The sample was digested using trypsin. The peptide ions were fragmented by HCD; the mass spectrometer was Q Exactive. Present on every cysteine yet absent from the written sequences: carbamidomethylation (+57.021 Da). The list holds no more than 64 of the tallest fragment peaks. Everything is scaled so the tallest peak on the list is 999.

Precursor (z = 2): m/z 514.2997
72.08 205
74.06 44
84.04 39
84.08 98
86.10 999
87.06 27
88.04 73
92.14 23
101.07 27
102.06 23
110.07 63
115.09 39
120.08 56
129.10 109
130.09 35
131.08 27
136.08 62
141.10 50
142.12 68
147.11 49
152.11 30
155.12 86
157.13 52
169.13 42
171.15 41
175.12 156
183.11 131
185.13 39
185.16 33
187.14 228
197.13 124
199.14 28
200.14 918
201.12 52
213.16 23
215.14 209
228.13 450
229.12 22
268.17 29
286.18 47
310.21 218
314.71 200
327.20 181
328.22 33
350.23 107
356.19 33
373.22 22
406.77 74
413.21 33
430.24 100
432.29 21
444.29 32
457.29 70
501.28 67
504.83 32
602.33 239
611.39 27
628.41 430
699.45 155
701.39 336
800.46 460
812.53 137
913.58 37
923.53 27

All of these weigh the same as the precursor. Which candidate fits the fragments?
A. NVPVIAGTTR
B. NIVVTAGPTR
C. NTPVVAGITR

NIVVTAGPTR, labeled B. Ion matches (b and y): 1 for A, 9 for B and 1 for C.

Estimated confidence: 0.99
Peaks accounted for: y1 = 175.12 | y3 = 373.22 | y4 = 430.24 | y5 = 501.28 | y6 = 602.33 | y7 = 701.39 | y8 = 800.46 | b2 = 228.13 | b3 = 327.20 | y3-NH3 = 356.19 | y4-NH3 = 413.21 | a1 = 87.06 | a2 = 200.14 | int(VV-CO) = 171.15 | int(VT-H2O) = 183.11 | int(IV-CO) = 185.16 | int(VV) = 199.14 | int(VT) = 201.12 | int(IV) = 213.16 | Imm-V = 72.08 | Imm-T = 74.06 | Imm-L/I = 86.10